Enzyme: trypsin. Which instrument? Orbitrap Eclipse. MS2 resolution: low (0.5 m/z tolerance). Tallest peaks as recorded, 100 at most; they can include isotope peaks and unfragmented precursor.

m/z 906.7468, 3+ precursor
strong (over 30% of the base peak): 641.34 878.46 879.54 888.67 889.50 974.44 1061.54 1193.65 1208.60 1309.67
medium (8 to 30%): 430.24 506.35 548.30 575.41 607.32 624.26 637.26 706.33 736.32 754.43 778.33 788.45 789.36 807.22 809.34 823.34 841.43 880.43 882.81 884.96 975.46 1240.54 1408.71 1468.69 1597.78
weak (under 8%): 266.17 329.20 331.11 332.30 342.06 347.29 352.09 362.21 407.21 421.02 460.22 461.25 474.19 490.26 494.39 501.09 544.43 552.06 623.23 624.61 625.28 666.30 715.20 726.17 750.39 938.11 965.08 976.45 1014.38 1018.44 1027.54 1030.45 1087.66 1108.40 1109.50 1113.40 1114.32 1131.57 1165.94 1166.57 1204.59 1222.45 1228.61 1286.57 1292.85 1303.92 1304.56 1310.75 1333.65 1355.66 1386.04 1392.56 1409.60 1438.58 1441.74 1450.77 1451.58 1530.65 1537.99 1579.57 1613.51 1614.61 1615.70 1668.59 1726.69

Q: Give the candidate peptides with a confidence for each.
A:
1. EEEDDDIDAVHSFEIANESVEVVK, very high

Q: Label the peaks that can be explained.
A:
- 474.19: y4
- 974.44: y9
- 1087.66: y10
- 1450.77: y13
- 726.17: y13(2+)
- 1131.57: b10
- 1355.66: b12
- 715.20: b6-H2O
- 1014.38: b9-H2O
- 1113.40: b10-H2O
- 807.22: b14-H2O(2+)
- 1726.69: b15-H2O
- 1240.54: a11
- 975.46: y9 iso1
- 1114.32: b10-H2O iso1
- 1451.58: y13 iso1

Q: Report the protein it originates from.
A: General transcription and DNA repair factor IIH helicase/translocase subunit XPB/SSL2 (SSL2, Q00578), residues 304 to 327.

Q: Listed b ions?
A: b10 and b12.

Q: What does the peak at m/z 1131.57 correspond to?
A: The peak at m/z 1131.57 is b10: the first 10 residues (EEEDDDIDAV), charge 1+.

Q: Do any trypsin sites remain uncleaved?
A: Zero.